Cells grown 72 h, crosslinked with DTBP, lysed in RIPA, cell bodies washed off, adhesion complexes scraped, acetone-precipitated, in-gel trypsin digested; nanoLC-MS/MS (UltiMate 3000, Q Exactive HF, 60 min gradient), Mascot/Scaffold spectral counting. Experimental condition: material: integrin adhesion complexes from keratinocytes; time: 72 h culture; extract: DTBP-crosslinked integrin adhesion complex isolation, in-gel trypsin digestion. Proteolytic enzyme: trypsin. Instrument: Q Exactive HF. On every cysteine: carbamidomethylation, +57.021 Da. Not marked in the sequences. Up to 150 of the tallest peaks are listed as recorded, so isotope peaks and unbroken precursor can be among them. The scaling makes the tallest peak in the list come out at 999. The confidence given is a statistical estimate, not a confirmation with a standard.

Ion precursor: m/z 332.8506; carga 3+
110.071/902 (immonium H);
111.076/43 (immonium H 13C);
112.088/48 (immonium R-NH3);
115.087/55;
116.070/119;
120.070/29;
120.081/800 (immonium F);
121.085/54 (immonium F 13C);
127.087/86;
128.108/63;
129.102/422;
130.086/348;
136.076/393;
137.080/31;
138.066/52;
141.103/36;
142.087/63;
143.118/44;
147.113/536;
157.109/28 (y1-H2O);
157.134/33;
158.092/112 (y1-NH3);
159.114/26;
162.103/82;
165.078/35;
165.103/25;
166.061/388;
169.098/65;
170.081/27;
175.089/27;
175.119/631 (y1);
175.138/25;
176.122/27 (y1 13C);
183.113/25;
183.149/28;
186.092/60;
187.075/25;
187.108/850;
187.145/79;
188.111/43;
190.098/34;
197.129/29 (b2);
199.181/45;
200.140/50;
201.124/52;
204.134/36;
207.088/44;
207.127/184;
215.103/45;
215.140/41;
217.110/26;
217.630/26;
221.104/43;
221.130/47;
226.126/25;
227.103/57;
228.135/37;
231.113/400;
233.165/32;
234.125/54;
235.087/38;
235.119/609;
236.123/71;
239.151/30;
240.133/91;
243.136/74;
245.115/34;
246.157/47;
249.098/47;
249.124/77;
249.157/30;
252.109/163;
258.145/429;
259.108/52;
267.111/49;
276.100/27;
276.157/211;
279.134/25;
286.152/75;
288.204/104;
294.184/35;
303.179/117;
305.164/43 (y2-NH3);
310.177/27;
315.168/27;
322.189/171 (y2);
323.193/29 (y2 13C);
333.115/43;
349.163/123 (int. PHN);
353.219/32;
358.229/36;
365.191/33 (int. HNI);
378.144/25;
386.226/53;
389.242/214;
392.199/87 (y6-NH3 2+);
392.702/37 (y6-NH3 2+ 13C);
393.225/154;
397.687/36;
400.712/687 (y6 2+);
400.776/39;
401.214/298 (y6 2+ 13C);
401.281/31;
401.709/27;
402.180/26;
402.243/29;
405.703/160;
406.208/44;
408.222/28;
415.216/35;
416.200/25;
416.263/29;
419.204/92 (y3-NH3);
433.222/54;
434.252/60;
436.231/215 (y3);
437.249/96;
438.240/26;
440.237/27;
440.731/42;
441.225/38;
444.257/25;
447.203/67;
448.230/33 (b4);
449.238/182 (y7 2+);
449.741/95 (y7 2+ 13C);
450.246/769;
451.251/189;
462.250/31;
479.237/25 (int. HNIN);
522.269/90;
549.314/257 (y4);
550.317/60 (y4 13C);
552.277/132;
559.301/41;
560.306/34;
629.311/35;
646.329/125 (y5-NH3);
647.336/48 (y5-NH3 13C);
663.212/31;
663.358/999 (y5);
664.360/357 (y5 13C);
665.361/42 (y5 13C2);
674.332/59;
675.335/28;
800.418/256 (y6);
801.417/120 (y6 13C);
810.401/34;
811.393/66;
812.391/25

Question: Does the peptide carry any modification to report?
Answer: Negative.

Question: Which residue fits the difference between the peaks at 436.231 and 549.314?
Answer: A difference of 113.083 is observed; it matches leucine or isoleucine (L/I), residue mass 113.084.

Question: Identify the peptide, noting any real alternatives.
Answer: VPHNINFR
Confidence: firm, 99%
Other contenders: none found

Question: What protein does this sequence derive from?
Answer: Cleavage and polyadenylation specificity factor subunit 1 (CPSF1, Q10570), residues 895 to 902.